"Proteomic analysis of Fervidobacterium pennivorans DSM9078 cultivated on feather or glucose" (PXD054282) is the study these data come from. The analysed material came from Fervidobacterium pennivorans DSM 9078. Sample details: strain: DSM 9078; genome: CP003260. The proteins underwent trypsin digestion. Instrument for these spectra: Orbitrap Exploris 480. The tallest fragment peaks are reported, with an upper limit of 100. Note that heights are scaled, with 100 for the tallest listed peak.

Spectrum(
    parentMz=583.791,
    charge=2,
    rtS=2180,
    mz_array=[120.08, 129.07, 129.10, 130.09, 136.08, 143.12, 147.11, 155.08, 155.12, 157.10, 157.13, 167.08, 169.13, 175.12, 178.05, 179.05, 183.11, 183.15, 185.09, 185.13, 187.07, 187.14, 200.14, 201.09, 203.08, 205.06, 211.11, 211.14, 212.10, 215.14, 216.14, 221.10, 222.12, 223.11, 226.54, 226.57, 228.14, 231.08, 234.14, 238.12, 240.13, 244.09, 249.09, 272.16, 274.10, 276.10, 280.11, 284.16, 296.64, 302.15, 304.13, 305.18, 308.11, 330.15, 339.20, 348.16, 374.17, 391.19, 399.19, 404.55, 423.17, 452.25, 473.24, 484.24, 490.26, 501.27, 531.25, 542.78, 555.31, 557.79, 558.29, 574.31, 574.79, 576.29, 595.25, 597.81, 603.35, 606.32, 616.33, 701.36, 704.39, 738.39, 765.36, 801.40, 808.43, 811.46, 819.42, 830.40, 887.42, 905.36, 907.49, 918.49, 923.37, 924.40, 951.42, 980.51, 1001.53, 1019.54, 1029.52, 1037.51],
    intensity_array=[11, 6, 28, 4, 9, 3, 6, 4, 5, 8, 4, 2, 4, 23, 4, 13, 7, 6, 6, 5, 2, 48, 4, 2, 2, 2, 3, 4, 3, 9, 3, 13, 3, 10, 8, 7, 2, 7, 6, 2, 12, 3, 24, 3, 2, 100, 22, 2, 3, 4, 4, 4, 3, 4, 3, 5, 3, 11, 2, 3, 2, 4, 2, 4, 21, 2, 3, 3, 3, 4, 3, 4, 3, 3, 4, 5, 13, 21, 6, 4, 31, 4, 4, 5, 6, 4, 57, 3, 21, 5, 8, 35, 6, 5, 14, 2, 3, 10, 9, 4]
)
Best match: M[Oxidation]TVDTIVSER
Probability correct: 99%
Formula: C47H83N13O19S; Theoretical neutral mass: 1165.5649 Da; Cleavages seen: 8 of 9; Protein: Beta-glucosidase-like glycosyl hydrolase (Ferpe_0440, H9UAN7); Neutral mass: 1165.567 Da; Residues the ladder does not order: S8-E9
Identified fragments: {"175.12": "y1+", "391.19": "y3+", "490.26": "y4+", "603.35": "y5+", "704.39": "y6+", "819.42": "y7+", "918.49": "y8+", "1019.54": "y9+", "249.09": "b2+", "348.16": "b3+", "374.17": "y3-NH3+", "473.24": "y4-NH3+", "801.40": "y7-H2O+", "1001.53": "y9-H2O+", "501.27": "y9-H2O++", "185.09": "b2-CH4SO+", "231.08": "b2-H2O+", "284.16": "b3-CH4SO+", "330.15": "b3-H2O+", "221.10": "a2+"}